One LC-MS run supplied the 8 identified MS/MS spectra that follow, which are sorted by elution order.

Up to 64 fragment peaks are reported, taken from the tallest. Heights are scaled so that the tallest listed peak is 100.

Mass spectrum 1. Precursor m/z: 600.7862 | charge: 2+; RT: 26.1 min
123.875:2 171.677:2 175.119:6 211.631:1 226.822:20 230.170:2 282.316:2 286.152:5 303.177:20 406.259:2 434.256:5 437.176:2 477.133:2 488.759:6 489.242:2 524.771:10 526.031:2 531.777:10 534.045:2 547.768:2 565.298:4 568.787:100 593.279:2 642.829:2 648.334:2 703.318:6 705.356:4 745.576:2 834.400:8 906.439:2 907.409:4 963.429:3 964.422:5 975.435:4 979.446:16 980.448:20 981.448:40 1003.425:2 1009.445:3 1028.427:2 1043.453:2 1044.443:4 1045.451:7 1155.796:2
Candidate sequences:
1) [+304.2071]-EMM[+15.9949]GEQR (0.85)
2) other (0.15)
Molecular formula: C41[13C]7H82N12[15N]2O17S2; Calculated mass: 1199.5599 Da; Intensity explained: 47%; Backbone bonds with an ion: 5 of 6; Observed mass: 1199.558 Da
Assignments:
123.875 2 unassigned
171.677 2 unassigned
175.119 6 y1+
211.631 1 unassigned
226.822 20 unassigned
230.170 2 unassigned
282.316 2 unassigned
286.152 5 y2-NH3+
303.177 20 y2+
406.259 2 a1+
434.256 5 b1+
437.176 2 unassigned
477.133 2 unassigned
488.759 6 unassigned
489.242 2 y4+
524.771 10 unassigned
526.031 2 unassigned
531.777 10 unassigned
534.045 2 unassigned
547.768 2 unassigned
565.298 4 b2+
568.787 100 precursor-CH4SO++
593.279 2 unassigned
642.829 2 unassigned
648.334 2 b3-CH4SO+
703.318 6 y6-CH4SO+
705.356 4 b4-CH4SO+
745.576 2 unassigned
834.400 8 b5-CH4SO+
906.439 2 unassigned
907.409 4 unassigned
963.429 3 unassigned
964.422 5 unassigned
975.435 4 unassigned
979.446 16 unassigned
980.448 20 unassigned
981.448 40 unassigned
1003.425 2 unassigned
1009.445 3 unassigned
1028.427 2 unassigned
1043.453 2 unassigned
1044.443 4 unassigned
1045.451 7 unassigned
1155.796 2 unassigned

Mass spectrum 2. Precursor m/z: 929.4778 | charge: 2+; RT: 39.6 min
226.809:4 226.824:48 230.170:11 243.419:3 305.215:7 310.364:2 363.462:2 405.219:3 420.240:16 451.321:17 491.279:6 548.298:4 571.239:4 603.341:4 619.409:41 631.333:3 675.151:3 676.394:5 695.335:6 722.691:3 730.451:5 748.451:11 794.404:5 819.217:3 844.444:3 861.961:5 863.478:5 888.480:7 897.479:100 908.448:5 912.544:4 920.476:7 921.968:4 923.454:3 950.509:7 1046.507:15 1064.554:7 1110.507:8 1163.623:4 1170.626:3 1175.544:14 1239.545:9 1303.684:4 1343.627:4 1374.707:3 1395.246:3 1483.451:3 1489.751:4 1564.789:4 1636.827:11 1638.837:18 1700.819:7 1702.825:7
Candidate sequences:
1) [+304.2071]-DAGM[+15.9949]VNSDEPAK[+304.2071] (0.99)
Molecular formula: C65[13C]14H130N16[15N]4O28S; Calculated mass: 1856.9435 Da; Intensity explained: 62%; Backbone bonds with an ion: 10 of 11; Observed mass: 1856.941 Da
Assignments:
226.809 4 unassigned
226.824 48 unassigned
230.170 11 unassigned
243.419 3 unassigned
305.215 7 intact tag
310.364 2 unassigned
363.462 2 unassigned
405.219 3 unassigned
420.240 16 b1+
451.321 17 y1+
491.279 6 b2+
548.298 4 b3+
571.239 4 unassigned
603.341 4 unassigned
619.409 41 y3+
631.333 3 b4-CH4SO+
675.151 3 unassigned
676.394 5 unassigned
695.335 6 b4+
722.691 3 unassigned
730.451 5 unassigned
748.451 11 y4+
794.404 5 b5+
819.217 3 unassigned
844.444 3 b6-CH4SO+
861.961 5 unassigned
863.478 5 y5+
888.480 7 unassigned
897.479 100 precursor-CH4SO++
908.448 5 b6+
912.544 4 unassigned
920.476 7 precursor-H2O++
921.968 4 unassigned
923.454 3 unassigned
950.509 7 y6+
1046.507 15 b8-CH4SO+
1064.554 7 y7+
1110.507 8 b8+
1163.623 4 y8+
1170.626 3 unassigned
1175.544 14 b9-CH4SO+
1239.545 9 b9+
1303.684 4 y10-CH4SO+
1343.627 4 unassigned
1374.707 3 unassigned
1395.246 3 unassigned
1483.451 3 unassigned
1489.751 4 unassigned
1564.789 4 unassigned
1636.827 11 unassigned
1638.837 18 unassigned
1700.819 7 unassigned
1702.825 7 unassigned

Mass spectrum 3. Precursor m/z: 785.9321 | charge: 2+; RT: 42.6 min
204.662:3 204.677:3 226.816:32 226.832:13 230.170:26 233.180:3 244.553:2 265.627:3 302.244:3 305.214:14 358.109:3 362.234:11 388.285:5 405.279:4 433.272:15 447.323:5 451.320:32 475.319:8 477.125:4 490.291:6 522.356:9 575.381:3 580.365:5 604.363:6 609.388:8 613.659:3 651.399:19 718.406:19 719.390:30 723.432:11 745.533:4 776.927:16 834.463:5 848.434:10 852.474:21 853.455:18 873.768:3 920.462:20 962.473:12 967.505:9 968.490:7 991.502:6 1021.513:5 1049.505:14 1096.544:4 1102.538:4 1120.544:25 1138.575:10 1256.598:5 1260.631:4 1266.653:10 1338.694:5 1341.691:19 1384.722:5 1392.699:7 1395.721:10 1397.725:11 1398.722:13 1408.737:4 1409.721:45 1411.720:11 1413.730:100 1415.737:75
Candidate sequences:
1) [+304.2071]-GLEDENSAK[+304.2071] (0.99)
Molecular formula: C54[13C]14H113N13[15N]4O24; Calculated mass: 1569.8495 Da; Intensity explained: 31%; Backbone bonds with an ion: 8 of 8; Observed mass: 1569.850 Da
Assignments:
204.662 3 unassigned
204.677 3 unassigned
226.816 32 unassigned
226.832 13 unassigned
230.170 26 unassigned
233.180 3 unassigned
244.553 2 unassigned
265.627 3 unassigned
302.244 3 unassigned
305.214 14 intact tag
358.109 3 unassigned
362.234 11 b1+
388.285 5 unassigned
405.279 4 unassigned
433.272 15 unassigned
447.323 5 a2+
451.320 32 y1+
475.319 8 b2+
477.125 4 unassigned
490.291 6 unassigned
522.356 9 y2+
575.381 3 unassigned
580.365 5 unassigned
604.363 6 b3+
609.388 8 y3+
613.659 3 unassigned
651.399 19 unassigned
718.406 19 unassigned
719.390 30 b4+
723.432 11 y4+
745.533 4 unassigned
776.927 16 precursor-H2O++
834.463 5 y5-H2O+
848.434 10 b5+
852.474 21 y5+
853.455 18 unassigned
873.768 3 unassigned
920.462 20 unassigned
962.473 12 b6+
967.505 9 y6+
968.490 7 unassigned
991.502 6 unassigned
1021.513 5 a7+
1049.505 14 b7+
1096.544 4 y7+
1102.538 4 b8-H2O+
1120.544 25 b8+
1138.575 10 unassigned
1256.598 5 unassigned
1260.631 4 unassigned
1266.653 10 unassigned
1338.694 5 unassigned
1341.691 19 unassigned
1384.722 5 unassigned
1392.699 7 unassigned
1395.721 10 unassigned
1397.725 11 unassigned
1398.722 13 unassigned
1408.737 4 unassigned
1409.721 45 unassigned
1411.720 11 unassigned
1413.730 100 unassigned
1415.737 75 unassigned

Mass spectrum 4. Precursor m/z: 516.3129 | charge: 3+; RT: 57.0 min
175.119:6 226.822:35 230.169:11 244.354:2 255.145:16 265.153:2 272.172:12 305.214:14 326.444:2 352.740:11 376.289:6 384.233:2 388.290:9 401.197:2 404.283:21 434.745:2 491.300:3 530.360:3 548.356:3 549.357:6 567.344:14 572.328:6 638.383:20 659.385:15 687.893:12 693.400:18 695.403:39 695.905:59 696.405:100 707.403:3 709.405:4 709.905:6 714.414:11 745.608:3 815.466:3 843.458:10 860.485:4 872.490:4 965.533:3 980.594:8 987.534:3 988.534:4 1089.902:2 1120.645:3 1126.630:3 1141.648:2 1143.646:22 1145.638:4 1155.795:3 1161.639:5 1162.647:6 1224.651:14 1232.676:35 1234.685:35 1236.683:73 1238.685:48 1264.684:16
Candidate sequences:
1) [+304.2071]-VYFEK[+304.2071]PR (0.99)
Molecular formula: C61[13C]14H117N13[15N]4O17; Calculated mass: 1545.9164 Da; Intensity explained: 36%; Backbone bonds with an ion: 6 of 6; Observed mass: 1545.917 Da
Assignments:
175.119 6 y1+
226.822 35 unassigned
230.169 11 unassigned
244.354 2 unassigned
255.145 16 y2-NH3+
265.153 2 unassigned
272.172 12 y2+
305.214 14 intact tag
326.444 2 unassigned
352.740 11 y3++
376.289 6 a1+
384.233 2 unassigned
388.290 9 unassigned
401.197 2 unassigned
404.283 21 b1+
434.745 2 unassigned
491.300 3 unassigned
530.360 3 unassigned
548.356 3 unassigned
549.357 6 unassigned
567.344 14 b2+
572.328 6 y6++
638.383 20 b5++
659.385 15 unassigned
687.893 12 unassigned
693.400 18 unassigned
695.403 39 unassigned
695.905 59 unassigned
696.405 100 b3-H2O+
707.403 3 unassigned
709.405 4 unassigned
709.905 6 unassigned
714.414 11 b3+
745.608 3 unassigned
815.466 3 a4+
843.458 10 b4+
860.485 4 unassigned
872.490 4 int YFEK[+304.2071]
965.533 3 unassigned
980.594 8 y5+
987.534 3 unassigned
988.534 4 unassigned
1089.902 2 unassigned
1120.645 3 unassigned
1126.630 3 y6-NH3+
1141.648 2 unassigned
1143.646 22 y6+
1145.638 4 unassigned
1155.795 3 unassigned
1161.639 5 unassigned
1162.647 6 unassigned
1224.651 14 unassigned
1232.676 35 unassigned
1234.685 35 unassigned
1236.683 73 unassigned
1238.685 48 unassigned
1264.684 16 unassigned

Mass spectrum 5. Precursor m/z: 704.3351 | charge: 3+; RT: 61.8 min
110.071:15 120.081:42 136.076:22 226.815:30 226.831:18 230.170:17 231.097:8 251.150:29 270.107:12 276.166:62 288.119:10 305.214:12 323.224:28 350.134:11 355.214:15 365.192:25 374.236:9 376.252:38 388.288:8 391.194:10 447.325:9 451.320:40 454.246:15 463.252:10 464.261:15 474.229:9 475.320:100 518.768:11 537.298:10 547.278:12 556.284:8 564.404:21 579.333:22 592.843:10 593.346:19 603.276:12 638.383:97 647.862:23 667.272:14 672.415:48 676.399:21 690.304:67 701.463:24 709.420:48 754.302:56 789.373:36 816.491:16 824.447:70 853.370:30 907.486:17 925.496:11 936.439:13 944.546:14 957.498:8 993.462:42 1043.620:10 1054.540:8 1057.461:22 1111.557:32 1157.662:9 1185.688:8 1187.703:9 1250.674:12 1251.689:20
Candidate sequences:
1) [+304.2071]-AVYADTEGFVSEM[+15.9949]DTR (0.99)
Molecular formula: C84[13C]7H140N20[15N]2O33S; Calculated mass: 2109.9849 Da; Intensity explained: 60%; Backbone bonds with an ion: 13 of 15; Observed mass: 2109.983 Da
Assignments:
110.071 15 unassigned
120.081 42 imm. F
136.076 22 imm. Y
226.815 30 unassigned
226.831 18 unassigned
230.170 17 unassigned
231.097 8 int TE
251.150 29 unassigned
270.107 12 int ADT-H2O
276.166 62 y2+
288.119 10 int ADT
305.214 12 intact tag
323.224 28 unassigned
350.134 11 int YAD
355.214 15 unassigned
365.192 25 unassigned
374.236 9 unassigned
376.252 38 b1+
388.288 8 unassigned
391.194 10 y3+
447.325 9 a2+
451.320 40 unassigned
454.246 15 unassigned
463.252 10 unassigned
464.261 15 unassigned
474.229 9 y4-CH4SO+
475.320 100 b2+
518.768 11 unassigned
537.298 10 unassigned
547.278 12 unassigned
556.284 8 unassigned
564.404 21 unassigned
579.333 22 unassigned
592.843 10 unassigned
593.346 19 unassigned
603.276 12 y5-CH4SO+
638.383 97 b3+
647.862 23 unassigned
667.272 14 y5+
672.415 48 unassigned
676.399 21 unassigned
690.304 67 y6-CH4SO+
701.463 24 unassigned
709.420 48 b4+
754.302 56 y6+
789.373 36 y7-CH4SO+
816.491 16 unassigned
824.447 70 b5+
853.370 30 y7+
907.486 17 b6-H2O+
925.496 11 b6+
936.439 13 y8-CH4SO+
944.546 14 unassigned
957.498 8 unassigned
993.462 42 y9-CH4SO+
1043.620 10 unassigned
1054.540 8 b7+
1057.461 22 y9+
1111.557 32 b8+
1157.662 9 unassigned
1185.688 8 unassigned
1187.703 9 unassigned
1250.674 12 unassigned
1251.689 20 unassigned

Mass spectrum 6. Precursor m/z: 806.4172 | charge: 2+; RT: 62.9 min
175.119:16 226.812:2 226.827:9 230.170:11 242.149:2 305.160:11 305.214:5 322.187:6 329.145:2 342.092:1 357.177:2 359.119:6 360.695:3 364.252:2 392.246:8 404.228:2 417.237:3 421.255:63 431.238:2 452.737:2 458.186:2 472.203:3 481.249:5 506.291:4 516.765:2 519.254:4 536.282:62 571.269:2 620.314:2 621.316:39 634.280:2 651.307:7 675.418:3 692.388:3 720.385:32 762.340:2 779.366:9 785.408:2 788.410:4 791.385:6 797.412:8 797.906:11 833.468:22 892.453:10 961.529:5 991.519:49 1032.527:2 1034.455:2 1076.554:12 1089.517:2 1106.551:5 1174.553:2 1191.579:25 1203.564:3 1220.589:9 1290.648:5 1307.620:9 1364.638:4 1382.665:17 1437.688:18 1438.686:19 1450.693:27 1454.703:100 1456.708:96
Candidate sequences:
1) [+304.2071]-SNDVIQDDVFR (0.99)
Molecular formula: C63[13C]7H111N17[15N]2O24; Calculated mass: 1610.8225 Da; Intensity explained: 57%; Backbone bonds with an ion: 10 of 10; Observed mass: 1610.820 Da
Assignments:
175.119 16 y1+
226.812 2 unassigned
226.827 9 unassigned
230.170 11 unassigned
242.149 2 int IQ
305.160 11 y2-NH3+
305.214 5 intact tag
322.187 6 y2+
329.145 2 int NDV
342.092 1 unassigned
357.177 2 int IQD
359.119 6 int QDD
360.695 3 unassigned
364.252 2 a1+
392.246 8 b1+
404.228 2 y3-NH3+
417.237 3 unassigned
421.255 63 y3+
431.238 2 unassigned
452.737 2 unassigned
458.186 2 int QDDV
472.203 3 int IQDD
481.249 5 unassigned
506.291 4 b2+
516.765 2 unassigned
519.254 4 y4-NH3+
536.282 62 y4+
571.269 2 unassigned
620.314 2 unassigned
621.316 39 b3+
634.280 2 y5-NH3+
651.307 7 y5+
675.418 3 unassigned
692.388 3 a4+
720.385 32 b4+
762.340 2 y6-NH3+
779.366 9 y6+
785.408 2 unassigned
788.410 4 unassigned
791.385 6 unassigned
797.412 8 precursor-H2O++
797.906 11 precursor-NH3++
833.468 22 b5+
892.453 10 y7+
961.529 5 b6+
991.519 49 y8+
1032.527 2 unassigned
1034.455 2 unassigned
1076.554 12 b7+
1089.517 2 y9-NH3+
1106.551 5 y9+
1174.553 2 b8-NH3+
1191.579 25 b8+
1203.564 3 y10-NH3+
1220.589 9 y10+
1290.648 5 b9+
1307.620 9 unassigned
1364.638 4 unassigned
1382.665 17 unassigned
1437.688 18 unassigned
1438.686 19 unassigned
1450.693 27 unassigned
1454.703 100 unassigned
1456.708 96 unassigned

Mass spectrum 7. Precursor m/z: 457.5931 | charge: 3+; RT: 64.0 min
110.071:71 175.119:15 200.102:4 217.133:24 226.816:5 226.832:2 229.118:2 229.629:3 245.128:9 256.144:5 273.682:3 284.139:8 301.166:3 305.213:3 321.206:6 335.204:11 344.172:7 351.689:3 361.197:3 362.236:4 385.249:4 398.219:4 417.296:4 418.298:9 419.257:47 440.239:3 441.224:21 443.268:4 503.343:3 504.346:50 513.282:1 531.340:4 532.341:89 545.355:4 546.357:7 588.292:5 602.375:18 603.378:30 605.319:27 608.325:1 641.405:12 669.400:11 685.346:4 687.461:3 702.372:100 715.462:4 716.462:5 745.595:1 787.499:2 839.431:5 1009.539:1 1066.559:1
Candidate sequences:
1) [+304.2071]-GGLHPFPWR (0.99)
Molecular formula: C60[13C]7H96N16[15N]2O13; Calculated mass: 1369.7580 Da; Intensity explained: 80%; Backbone bonds with an ion: 8 of 8; Observed mass: 1369.757 Da
Assignments:
110.071 71 imm. H
175.119 15 y1+
200.102 4 unassigned
217.133 24 int PF-CO
226.816 5 unassigned
226.832 2 unassigned
229.118 2 unassigned
229.629 3 y3++
245.128 9 int PF
256.144 5 int PW-CO
273.682 3 unassigned
284.139 8 int PW
301.166 3 unassigned
305.213 3 intact tag
321.206 6 unassigned
335.204 11 b4++
344.172 7 y2-NH3+
351.689 3 y5++
361.197 3 y2+
362.236 4 b1+
385.249 4 unassigned
398.219 4 unassigned
417.296 4 unassigned
418.298 9 unassigned
419.257 47 b2+
440.239 3 y3-H2O+
441.224 21 y3-NH3+
443.268 4 unassigned
503.343 3 unassigned
504.346 50 a3+
513.282 1 unassigned
531.340 4 unassigned
532.341 89 b3+
545.355 4 unassigned
546.357 7 unassigned
588.292 5 y4-NH3+
602.375 18 unassigned
603.378 30 unassigned
605.319 27 y4+
608.325 1 unassigned
641.405 12 a4+
669.400 11 b4+
685.346 4 y5-NH3+
687.461 3 unassigned
702.372 100 y5+
715.462 4 unassigned
716.462 5 unassigned
745.595 1 unassigned
787.499 2 unassigned
839.431 5 y6+
1009.539 1 y8+
1066.559 1 unassigned

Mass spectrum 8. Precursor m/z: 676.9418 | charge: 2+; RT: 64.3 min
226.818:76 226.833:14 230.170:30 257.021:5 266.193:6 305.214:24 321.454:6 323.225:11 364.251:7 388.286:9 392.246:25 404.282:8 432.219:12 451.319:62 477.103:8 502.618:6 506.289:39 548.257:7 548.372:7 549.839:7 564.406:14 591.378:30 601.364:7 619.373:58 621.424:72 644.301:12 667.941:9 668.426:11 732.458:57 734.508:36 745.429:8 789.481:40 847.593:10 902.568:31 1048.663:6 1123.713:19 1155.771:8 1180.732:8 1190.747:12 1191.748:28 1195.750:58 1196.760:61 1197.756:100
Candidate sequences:
1) [+304.2071]-SNIIGIK[+304.2071] (0.99)
Molecular formula: C49[13C]14H111N11[15N]4O16; Calculated mass: 1351.8684 Da; Intensity explained: 50%; Backbone bonds with an ion: 6 of 6; Observed mass: 1351.869 Da
Assignments:
226.818 76 unassigned
226.833 14 unassigned
230.170 30 unassigned
257.021 5 unassigned
266.193 6 unassigned
305.214 24 intact tag
321.454 6 unassigned
323.225 11 unassigned
364.251 7 a1+
388.286 9 unassigned
392.246 25 b1+
404.282 8 unassigned
432.219 12 unassigned
451.319 62 y1+
477.103 8 unassigned
502.618 6 unassigned
506.289 39 b2+
548.257 7 unassigned
548.372 7 unassigned
549.839 7 unassigned
564.406 14 y2+
591.378 30 a3+
601.364 7 b3-H2O+
619.373 58 b3+
621.424 72 y3+
644.301 12 unassigned
667.941 9 precursor-H2O++
668.426 11 precursor-NH3++
732.458 57 b4+
734.508 36 y4+
745.429 8 unassigned
789.481 40 b5+
847.593 10 y5+
902.568 31 b6+
1048.663 6 unassigned
1123.713 19 unassigned
1155.771 8 unassigned
1180.732 8 unassigned
1190.747 12 unassigned
1191.748 28 unassigned
1195.750 58 unassigned
1196.760 61 unassigned
1197.756 100 unassigned

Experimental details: The sample was digested using trypsin. These spectra were measured on Orbitrap Fusion Lumos.